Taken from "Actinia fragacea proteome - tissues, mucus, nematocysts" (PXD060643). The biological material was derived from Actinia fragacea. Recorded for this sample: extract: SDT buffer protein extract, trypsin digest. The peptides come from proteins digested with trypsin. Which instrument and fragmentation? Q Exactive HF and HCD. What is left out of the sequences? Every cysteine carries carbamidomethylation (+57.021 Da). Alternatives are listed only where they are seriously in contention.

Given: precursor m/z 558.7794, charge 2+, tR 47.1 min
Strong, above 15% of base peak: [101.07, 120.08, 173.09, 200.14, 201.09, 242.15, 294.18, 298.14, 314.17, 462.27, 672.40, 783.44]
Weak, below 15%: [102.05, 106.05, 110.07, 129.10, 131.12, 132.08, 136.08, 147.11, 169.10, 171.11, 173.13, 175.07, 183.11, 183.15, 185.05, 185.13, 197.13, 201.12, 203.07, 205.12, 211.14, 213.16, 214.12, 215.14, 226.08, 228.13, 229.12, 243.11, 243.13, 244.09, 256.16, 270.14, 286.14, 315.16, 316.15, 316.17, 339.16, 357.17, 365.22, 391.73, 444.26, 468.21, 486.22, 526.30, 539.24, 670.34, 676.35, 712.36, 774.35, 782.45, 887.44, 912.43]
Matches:
#1 AELGDALNQVS 0.99
PTMs: none
Error: -1.4 ppm
Matched intensity: 23%
Bond coverage: 6 of 10
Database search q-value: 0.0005
Stretches of unproven order: A1-E2, G4-D5, A6-L7, N8-Q9
Explained peaks:
m/z 101.07: immonium Q
m/z 102.05: immonium E
m/z 106.05: y1+
m/z 173.09: a2+
m/z 201.09: b2+
m/z 205.12: y2+
m/z 314.17: b3+
m/z 315.16: y3-H2O+
m/z 316.15: y3-NH3+
m/z 468.21: b5-H2O+
m/z 486.22: b5+
m/z 539.24: b6-H2O+
m/z 670.34: b7+
m/z 912.43: b9+